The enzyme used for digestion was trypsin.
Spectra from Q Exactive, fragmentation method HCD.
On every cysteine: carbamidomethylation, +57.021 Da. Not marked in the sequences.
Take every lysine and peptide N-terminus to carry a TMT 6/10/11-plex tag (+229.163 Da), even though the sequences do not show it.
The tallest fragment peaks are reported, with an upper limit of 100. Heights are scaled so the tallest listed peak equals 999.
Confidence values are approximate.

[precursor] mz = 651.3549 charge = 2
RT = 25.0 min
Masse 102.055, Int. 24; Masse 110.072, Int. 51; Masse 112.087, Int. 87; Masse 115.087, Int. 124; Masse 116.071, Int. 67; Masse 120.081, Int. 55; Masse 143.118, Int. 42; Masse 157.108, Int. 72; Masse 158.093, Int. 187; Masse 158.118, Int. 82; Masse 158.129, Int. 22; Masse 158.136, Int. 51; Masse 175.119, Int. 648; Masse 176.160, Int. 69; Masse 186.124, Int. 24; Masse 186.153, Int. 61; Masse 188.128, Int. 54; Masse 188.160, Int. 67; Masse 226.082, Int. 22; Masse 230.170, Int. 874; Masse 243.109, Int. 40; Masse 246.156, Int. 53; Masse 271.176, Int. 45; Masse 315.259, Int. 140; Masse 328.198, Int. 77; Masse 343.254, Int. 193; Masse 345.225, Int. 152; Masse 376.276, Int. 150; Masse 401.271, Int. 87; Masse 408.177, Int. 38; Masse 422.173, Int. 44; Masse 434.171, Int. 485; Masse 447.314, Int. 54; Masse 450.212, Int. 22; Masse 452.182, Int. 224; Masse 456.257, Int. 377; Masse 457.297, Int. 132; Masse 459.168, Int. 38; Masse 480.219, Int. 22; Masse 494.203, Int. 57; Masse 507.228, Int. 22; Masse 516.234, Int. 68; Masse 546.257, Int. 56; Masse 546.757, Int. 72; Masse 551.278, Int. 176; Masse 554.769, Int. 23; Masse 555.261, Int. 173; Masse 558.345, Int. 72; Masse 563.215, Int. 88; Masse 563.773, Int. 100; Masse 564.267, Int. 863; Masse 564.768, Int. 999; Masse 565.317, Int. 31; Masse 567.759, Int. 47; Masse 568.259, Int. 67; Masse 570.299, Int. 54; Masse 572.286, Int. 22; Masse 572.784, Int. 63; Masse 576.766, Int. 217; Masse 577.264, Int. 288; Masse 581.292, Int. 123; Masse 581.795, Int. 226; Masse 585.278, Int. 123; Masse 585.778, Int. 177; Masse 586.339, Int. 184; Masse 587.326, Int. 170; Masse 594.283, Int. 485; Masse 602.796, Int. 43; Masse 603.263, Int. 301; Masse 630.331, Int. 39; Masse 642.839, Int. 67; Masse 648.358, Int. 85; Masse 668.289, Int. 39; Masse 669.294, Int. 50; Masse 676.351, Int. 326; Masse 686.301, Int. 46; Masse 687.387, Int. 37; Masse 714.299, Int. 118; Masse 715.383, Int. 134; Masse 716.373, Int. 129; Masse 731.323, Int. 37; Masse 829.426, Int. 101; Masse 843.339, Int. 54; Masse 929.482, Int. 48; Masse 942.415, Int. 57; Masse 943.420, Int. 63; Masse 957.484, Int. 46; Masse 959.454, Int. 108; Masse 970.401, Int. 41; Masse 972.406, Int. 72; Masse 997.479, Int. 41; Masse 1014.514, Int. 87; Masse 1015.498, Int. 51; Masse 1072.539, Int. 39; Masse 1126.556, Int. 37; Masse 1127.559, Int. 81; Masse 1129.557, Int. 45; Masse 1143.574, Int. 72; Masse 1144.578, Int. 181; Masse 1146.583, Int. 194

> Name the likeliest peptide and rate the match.
- LNEENQGLR [99%]

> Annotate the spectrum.
102.055 = Imm-E, 112.087 = Imm-R-NH3, 157.108 = y(1)-H2O, 158.093 = y(1)-NH3, 175.119 = y(1), 230.170 = whole tag, 271.176 = y(2)-NH3, 315.259 = a(1), 328.198 = y(3)-NH3, 343.254 = b(1), 345.225 = y(3), 456.257 = y(4)-NH3, 457.297 = b(2), 558.345 = a(3), 570.299 = y(5)-NH3, 586.339 = b(3), 587.326 = y(5), 642.839 = precursor-NH3++, 687.387 = a(4), 715.383 = b(4), 716.373 = y(6), 829.426 = b(5), 957.484 = b(6), 959.454 = y(8), 997.479 = b(7)-NH3, 1014.514 = b(7)

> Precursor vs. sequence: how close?
The computed m/z is 651.3542; the error is therefore +1.1 ppm.

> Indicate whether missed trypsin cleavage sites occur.
No site was missed.